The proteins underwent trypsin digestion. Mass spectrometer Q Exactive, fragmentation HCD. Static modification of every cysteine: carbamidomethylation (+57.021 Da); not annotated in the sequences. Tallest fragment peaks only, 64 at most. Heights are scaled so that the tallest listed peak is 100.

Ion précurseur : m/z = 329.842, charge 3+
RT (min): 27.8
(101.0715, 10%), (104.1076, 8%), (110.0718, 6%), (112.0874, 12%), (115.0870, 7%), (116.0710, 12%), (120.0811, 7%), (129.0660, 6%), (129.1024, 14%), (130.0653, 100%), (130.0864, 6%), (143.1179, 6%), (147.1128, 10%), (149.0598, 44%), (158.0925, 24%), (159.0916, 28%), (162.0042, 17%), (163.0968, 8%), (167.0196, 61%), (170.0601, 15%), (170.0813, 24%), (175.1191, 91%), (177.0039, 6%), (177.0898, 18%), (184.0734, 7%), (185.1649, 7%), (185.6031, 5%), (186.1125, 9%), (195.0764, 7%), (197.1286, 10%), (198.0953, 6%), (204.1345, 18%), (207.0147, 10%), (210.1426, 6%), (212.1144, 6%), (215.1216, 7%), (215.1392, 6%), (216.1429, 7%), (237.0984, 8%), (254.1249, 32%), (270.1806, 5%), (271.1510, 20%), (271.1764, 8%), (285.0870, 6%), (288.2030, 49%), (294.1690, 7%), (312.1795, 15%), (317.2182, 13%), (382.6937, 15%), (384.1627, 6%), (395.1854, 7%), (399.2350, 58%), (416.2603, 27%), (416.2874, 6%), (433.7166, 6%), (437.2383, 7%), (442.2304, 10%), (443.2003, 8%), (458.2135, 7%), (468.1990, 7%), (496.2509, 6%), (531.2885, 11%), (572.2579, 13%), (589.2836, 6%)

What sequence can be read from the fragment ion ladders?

For precursor m/z 329.842 and charge 3+: neutral mass 986.504 Da.

We read the y series from the C-terminus, starting from water plus a proton (19.018):
y1 175.1191: +156.1013 = R
y2 288.2030: +113.0839 = L/I
y3 416.2603: +128.0573 = Q
y4 531.2885: +115.0282 = D
Last y ion to MH+: 456.22 = an unresolved gap

Series: b; read from: N-terminus; start: a proton (1.007):
b2 271.1510: +270.1437 = tentatively N + R, order unknown
b4 572.2579: +301.1069 = tentatively D + W, order unknown
Beyond the last b ion, up to the whole peptide (MH+, less water): 397.24 = an unresolved gap

Between the cleavages of b 271.1510 and y 531.2885, by the precursor mass: 186.08 = W

From these steps alone: [gap 270.1437]WDQLR. L is written for L/I.

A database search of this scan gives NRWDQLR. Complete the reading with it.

270.1437: NR, 270.144 by calculation
Calculated mass 986.505 Da; observed 986.504 Da.

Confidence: firm, 99%
Peak identities: Q immonium (101.0715); R-NH3 immonium (112.0874); y1-NH3 (158.0925); W immonium (159.0916); y1 (175.1191); b2-NH3 (254.1249); b2 (271.1510); y2-NH3 (271.1764); y2 (288.2030); y3-NH3 (399.2350); y3 (416.2603); y6++ (437.2383); RWD internal (458.2135); y4 (531.2885); b4 (572.2579)